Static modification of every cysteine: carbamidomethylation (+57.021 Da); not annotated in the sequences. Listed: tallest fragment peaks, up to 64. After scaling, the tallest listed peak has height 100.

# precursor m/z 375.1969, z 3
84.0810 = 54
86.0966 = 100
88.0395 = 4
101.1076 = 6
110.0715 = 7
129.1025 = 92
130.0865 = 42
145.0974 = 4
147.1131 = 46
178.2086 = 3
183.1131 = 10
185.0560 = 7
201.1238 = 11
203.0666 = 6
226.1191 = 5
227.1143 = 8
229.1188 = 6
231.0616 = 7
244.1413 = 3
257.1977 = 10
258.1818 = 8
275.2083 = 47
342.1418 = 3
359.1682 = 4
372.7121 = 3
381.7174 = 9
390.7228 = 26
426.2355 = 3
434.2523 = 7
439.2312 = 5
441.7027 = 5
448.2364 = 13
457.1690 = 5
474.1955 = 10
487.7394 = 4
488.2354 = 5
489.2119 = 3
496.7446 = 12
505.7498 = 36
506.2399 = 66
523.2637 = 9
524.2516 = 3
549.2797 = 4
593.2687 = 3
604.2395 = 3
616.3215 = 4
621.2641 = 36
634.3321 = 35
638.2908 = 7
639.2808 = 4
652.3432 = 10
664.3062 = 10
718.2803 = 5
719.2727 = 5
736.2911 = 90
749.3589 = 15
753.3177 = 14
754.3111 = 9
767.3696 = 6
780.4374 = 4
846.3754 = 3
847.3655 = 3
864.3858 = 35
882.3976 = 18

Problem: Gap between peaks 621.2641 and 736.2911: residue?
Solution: Here the gap is 115.0270, a match for asparagine (N) with deamidation with its residue mass of 115.0269.

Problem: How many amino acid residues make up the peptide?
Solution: The peptide is 9 residues long.

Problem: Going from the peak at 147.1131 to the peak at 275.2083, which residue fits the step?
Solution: Difference 128.0952, in line with lysine (K) (residue mass 128.0950).

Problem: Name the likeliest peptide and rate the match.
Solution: KLN(deam)S(ph)PN(deam)LKK (prob. 0.95)

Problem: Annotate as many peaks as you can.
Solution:
ion	m/z
immonium K-NH3	84.0810
immonium L/I	86.0966
a1+	101.1076
y1-H2O+	129.1025
y1-NH3+	130.0865
y1+	147.1131
internal LN(deam)-CO	201.1238
internal LN(deam)	229.1188
y2-H2O+	257.1977
y2-NH3+	258.1818
y2+	275.2083
b4-H3PO4+	426.2355
y7++	441.7027
a5+	593.2687
b5-NH3+	604.2395
b5+	621.2641
b6-H2O+	718.2803
b6-H2O+ 13C	719.2727
b6+	736.2911
y6-H2O+	749.3589
y6+	767.3696
y7-H2O+	864.3858
y7+	882.3976